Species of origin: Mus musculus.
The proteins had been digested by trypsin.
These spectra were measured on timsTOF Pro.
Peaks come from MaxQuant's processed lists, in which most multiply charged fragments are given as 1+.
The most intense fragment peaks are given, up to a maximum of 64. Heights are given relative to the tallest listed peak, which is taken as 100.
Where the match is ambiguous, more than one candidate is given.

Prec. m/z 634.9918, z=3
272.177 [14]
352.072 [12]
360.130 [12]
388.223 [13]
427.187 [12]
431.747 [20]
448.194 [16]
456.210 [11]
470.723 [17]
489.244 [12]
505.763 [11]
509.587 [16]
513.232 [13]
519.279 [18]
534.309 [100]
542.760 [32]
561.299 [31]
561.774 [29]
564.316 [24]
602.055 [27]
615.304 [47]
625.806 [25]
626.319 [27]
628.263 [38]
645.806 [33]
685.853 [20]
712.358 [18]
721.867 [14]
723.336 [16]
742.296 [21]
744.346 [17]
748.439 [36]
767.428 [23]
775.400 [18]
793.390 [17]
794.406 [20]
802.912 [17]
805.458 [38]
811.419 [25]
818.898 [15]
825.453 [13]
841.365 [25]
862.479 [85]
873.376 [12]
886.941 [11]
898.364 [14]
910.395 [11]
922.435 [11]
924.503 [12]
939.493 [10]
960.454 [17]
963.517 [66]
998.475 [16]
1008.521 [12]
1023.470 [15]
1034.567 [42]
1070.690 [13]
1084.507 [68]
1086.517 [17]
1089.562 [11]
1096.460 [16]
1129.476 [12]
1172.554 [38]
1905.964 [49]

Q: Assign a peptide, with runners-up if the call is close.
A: ISVYYNEATGGK(hib)YVPR
Certainty: 90%
Not ruled out: none in contention

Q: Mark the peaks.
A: y2 (272.177), y7(2+) (431.747), y4 (534.309), b5 (626.319), y12-NH3(2+) (712.358), b6-NH3 (723.336), y5 (748.439), y13-H2O(2+) (793.390), y6 (805.458), y7 (862.479), y15-NH3(2+) (886.941), b8-H2O (922.435), y8 (963.517), b9-H2O (1023.470), y9 (1034.567)

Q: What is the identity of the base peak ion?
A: That's y4 at m/z 534.309, in other words the last 4 residues (YVPR), charge 1+.